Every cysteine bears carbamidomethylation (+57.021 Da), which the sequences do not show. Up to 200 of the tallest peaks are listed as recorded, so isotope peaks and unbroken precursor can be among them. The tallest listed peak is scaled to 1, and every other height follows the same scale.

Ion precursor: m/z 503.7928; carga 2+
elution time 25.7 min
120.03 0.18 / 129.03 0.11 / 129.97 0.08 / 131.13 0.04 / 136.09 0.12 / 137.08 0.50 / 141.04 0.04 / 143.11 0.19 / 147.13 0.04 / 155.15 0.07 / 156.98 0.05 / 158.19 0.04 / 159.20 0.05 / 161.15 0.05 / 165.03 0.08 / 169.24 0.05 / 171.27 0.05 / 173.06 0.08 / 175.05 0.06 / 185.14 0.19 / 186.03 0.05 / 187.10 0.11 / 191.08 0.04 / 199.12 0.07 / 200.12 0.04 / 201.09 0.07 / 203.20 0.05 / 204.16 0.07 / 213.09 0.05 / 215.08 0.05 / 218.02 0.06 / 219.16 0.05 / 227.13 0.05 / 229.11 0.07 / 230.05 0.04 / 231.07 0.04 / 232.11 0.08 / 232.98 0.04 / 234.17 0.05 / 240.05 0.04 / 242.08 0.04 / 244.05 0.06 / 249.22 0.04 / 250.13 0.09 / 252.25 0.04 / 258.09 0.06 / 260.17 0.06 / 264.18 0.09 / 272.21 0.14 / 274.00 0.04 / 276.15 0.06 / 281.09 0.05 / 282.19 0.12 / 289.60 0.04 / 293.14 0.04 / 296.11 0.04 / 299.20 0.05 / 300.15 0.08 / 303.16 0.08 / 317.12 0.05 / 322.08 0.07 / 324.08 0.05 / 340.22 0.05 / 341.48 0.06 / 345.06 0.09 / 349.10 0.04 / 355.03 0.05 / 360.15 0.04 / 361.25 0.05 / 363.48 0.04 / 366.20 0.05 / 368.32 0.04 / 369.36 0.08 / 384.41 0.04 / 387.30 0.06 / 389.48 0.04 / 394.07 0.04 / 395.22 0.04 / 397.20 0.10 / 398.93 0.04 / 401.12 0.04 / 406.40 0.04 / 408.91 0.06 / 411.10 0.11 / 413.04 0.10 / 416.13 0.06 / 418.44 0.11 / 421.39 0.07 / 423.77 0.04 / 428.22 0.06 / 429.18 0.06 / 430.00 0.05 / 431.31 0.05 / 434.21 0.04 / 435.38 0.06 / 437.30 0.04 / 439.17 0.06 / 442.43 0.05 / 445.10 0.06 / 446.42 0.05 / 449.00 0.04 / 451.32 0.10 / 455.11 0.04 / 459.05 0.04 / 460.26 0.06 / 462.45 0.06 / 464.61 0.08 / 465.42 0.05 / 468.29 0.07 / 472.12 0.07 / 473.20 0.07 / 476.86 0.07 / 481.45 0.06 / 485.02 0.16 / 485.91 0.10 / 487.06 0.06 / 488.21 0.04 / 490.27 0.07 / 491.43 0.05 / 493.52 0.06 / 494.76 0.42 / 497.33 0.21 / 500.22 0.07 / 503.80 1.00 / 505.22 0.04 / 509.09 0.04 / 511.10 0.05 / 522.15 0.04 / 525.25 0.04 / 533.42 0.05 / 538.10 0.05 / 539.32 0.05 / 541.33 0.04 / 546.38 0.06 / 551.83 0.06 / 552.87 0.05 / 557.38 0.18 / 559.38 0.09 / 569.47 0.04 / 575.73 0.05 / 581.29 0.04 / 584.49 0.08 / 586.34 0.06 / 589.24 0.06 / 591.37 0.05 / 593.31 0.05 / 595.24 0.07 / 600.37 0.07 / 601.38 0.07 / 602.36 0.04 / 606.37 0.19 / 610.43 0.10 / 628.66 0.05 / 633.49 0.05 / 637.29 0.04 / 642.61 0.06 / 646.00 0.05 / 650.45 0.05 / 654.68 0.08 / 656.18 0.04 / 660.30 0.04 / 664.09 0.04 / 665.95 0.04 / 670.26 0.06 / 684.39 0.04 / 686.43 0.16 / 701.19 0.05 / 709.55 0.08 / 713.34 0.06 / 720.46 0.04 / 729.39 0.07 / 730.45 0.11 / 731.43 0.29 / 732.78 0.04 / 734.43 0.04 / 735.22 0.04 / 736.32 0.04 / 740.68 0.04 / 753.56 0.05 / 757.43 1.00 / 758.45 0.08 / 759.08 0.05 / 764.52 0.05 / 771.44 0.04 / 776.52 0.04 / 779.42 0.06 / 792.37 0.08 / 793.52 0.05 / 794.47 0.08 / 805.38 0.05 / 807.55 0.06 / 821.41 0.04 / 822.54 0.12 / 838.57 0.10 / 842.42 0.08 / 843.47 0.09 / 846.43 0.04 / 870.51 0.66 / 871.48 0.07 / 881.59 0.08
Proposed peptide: K(+8)LAEQFPR(+10)
Est. probability: 99%
Formula: C33[13C]12H73N7[15N]6O12
Precursor error: -1.6 ppm
Share of listed intensity explained: 21%
Bonds covered: 6 of 7
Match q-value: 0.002
Neutral mass: 1005.571 Da
Peaks accounted for:
ion	m/z
immonium F	120.03
y1	185.14
b2	250.13
y2-18	264.18
y2	282.19
p-18(2+)	494.76
y4	557.38
y5	686.43
y6	757.43
y6 M+1	758.45
b7	822.54
y7	870.51
y7 M+1	871.48

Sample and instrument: The biological material was derived from Homo sapiens. Sample details: strain: HEK293 Flp-In T-REx; material: whole cell lysate; medium: SILAC DMEM high glucose with 10% dialyzed FBS; time: 72 h after siRNA transfection; silac mix: TRABD siRNA versus non-targeting siRNA. Digestion: trypsin. Instrument: Orbitrap Ascend; fragmentation: HCD. Expect fragment mass errors of up to 0.5 m/z.